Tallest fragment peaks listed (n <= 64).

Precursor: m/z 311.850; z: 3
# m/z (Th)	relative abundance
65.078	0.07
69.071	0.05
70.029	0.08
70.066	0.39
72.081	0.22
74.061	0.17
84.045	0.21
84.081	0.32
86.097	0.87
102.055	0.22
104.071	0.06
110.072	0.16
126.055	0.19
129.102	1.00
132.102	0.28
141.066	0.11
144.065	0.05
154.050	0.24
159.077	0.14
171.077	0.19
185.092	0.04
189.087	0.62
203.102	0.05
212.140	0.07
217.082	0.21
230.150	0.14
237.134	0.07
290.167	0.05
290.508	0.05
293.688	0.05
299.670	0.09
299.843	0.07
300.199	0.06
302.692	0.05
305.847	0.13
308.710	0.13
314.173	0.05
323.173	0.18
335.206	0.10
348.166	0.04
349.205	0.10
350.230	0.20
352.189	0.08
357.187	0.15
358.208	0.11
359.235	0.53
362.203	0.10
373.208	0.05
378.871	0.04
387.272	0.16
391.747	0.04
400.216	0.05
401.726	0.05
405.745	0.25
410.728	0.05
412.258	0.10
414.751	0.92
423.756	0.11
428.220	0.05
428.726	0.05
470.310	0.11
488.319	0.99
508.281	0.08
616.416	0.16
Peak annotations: 72.081 [immonium V]; 74.061 [immonium T]; 84.045 [immonium E-H2O]; 84.081 [immonium K-NH3]; 86.097 [immonium L/I]; 102.055 [immonium E]; 132.102 [y1]; 189.087 [a2]; 212.140 [int. TK-H2O]; 217.082 [b2]; 230.150 [int. TK]; 300.199 [y5-NH3++]; 305.847 [precursor-H2O+++]; 308.710 [y5++]; 350.230 [y6-H2O++]; 352.189 [b6++]; 359.235 [y6++]; 387.272 [y3]; 401.726 [b7++]; 414.751 [y7-H2O++]; 423.756 [y7++]; 470.310 [y4-H2O]; 488.319 [y4]; 616.416 [y5]
Sequences that fit: {"SETKTRVL": "99%"}
Modifications: none | Molecular formula: C39H72N12O14 | Protein: Cell cycle regulator of non-homologous end joining (CYREN, Q9BWK5) | Protein's organism: Homo sapiens | Measured neutral mass: 932.528 Da

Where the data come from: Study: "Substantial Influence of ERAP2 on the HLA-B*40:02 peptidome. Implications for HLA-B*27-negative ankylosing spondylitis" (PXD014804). Organism: Homo sapiens. Sample details: strain: HMy2.C1R transfected with HLA-B*40:02; material: B lymphoblastoid cells; extract: HLA class I-bound peptides (W6/32 immunoaffinity, acid elution). Peptides analyzed as is, no protease digest. Acquisition details: instrument Q Exactive, fragmentation HCD.